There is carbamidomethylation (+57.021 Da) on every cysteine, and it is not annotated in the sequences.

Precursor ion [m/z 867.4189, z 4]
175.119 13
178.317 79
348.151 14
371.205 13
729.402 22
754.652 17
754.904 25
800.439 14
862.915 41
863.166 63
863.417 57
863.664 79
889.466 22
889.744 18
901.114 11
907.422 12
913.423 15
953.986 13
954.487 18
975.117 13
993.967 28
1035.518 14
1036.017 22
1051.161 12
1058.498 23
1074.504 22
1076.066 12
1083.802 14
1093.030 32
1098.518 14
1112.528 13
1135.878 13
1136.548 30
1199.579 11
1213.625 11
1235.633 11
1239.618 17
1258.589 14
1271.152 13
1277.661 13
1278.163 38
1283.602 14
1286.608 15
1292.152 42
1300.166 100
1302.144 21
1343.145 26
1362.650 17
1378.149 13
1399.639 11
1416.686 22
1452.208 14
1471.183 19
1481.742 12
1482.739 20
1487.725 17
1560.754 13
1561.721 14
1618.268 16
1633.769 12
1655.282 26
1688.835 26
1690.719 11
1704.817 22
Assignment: NTDFAAFIGAQSLQKPAEYDDPDATANANLAAR (high, 90%)
Mods: none
Molecular formula: C150H228N42O53
Monoisotopic mass: 3465.6437 Da
Share of listed intensity explained: 44%
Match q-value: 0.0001
Stretches of unproven order: N1-T2, F4-Q11, S12-Q14, K15-A17, D21-T25, N27-A32
Fragment ions: 175.119 y1, 348.151 c3, 729.402 y7, 800.439 y8, 862.915 prec-H2O 4+, 863.166 prec-NH3 4+, 863.417 prec-NH3 4+ M+1, 863.664 prec-NH3 4+ M+2, 889.466 c17 2+, 953.986 c18 2+, 954.487 c18 2+ M+1, 993.967 z19 2+, 1035.518 c19 2+, 1036.017 c19 2+ M+1, 1093.030 c20 2+, 1136.548 b11, 1283.602 z13, 1378.149 c26 2+, 1399.639 z14+H, 1481.742 c14, 1482.739 c14 M+1, 1560.754 z30 2+, 1561.721 z15, 1618.268 z31 2+, 1655.282 c32 2+, 1690.719 z16

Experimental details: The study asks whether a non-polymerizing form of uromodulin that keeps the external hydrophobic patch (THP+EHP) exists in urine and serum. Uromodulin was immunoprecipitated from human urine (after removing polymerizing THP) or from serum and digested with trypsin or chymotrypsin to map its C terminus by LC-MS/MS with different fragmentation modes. Recorded for this sample: organism: Homo sapiens; method: Orbitrap Fusion Lumos, trypsin digest, EThcD. Peptides were generated by digestion with trypsin. Fragment ions were generated by EThcD.